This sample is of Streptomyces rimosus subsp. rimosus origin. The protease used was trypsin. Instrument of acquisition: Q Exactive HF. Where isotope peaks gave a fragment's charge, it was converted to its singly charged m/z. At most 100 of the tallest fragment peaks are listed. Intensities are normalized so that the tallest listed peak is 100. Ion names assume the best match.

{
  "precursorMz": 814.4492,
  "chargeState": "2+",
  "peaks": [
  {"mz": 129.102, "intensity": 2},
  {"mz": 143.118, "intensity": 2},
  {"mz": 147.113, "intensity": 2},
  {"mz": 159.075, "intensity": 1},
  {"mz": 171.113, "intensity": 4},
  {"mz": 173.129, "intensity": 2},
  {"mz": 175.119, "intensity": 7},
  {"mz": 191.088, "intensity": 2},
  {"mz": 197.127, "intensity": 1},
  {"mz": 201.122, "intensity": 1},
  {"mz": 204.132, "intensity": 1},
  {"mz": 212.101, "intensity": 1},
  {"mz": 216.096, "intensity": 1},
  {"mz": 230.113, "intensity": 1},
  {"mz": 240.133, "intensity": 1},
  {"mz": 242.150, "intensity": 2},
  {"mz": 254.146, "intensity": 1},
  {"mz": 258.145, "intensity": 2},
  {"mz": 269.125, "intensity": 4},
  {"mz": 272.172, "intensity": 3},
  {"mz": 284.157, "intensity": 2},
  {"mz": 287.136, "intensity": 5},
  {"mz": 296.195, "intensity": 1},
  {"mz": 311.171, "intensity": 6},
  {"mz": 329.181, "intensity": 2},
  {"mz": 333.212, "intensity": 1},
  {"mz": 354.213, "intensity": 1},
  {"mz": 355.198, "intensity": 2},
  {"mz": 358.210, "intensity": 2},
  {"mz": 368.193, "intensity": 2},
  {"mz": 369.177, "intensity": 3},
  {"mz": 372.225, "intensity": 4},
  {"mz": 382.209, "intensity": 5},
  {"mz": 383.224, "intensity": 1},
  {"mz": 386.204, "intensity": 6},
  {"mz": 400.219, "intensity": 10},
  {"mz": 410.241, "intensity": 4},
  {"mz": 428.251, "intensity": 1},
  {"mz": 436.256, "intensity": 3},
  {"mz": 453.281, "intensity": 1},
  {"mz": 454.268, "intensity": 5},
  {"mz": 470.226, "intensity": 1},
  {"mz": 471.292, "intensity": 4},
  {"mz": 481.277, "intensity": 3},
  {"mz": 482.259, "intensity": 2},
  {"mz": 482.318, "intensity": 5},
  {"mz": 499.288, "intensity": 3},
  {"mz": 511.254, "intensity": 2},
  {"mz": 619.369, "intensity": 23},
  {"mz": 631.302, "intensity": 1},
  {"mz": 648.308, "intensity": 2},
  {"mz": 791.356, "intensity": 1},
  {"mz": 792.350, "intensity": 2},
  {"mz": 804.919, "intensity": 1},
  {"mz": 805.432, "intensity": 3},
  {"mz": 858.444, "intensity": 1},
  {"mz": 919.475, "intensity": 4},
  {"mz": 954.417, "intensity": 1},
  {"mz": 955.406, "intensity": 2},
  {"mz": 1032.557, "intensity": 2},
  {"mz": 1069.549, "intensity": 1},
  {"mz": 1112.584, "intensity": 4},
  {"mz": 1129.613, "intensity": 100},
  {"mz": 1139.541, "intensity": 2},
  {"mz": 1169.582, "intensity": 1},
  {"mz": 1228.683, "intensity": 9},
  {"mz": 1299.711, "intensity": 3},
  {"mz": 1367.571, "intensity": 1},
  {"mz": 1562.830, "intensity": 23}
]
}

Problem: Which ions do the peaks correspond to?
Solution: y1 at 175.119; y2 at 272.172; y5 at 619.369; y7 at 805.432; y8 at 919.475; y9 at 1032.557; y10 at 1129.613; y11 at 1228.683; y12 at 1299.711; b2 at 171.113; b3 at 242.150; b4 at 329.181; b5 at 400.219; b6 at 499.288; y10-17 at 1112.584; b4-18 at 311.171; b5-18 at 382.209; b6-18 at 481.277; a2 at 143.118; a5 at 372.225; a6 at 471.292; int(AS) at 159.075; int(VP) at 197.127; int(ASA-18) at 212.101; int(GAS) at 216.096; int(ASA) at 230.113; int(SAV-18) at 240.133; int(SAV) at 258.145; int(GASA) at 287.136; int(SAVP) at 355.198; int(PLNAD) at 511.254; int(PLNADH) at 648.308

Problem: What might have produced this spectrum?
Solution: LGASAVPLNADHPLPR - firm

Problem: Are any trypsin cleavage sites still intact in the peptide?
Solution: No.

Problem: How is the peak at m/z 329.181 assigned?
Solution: Identity of m/z 329.181: b4 - the first 4 residues (LGAS), charge 1+.

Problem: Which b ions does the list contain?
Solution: b2, b3, b4, b5 and b6.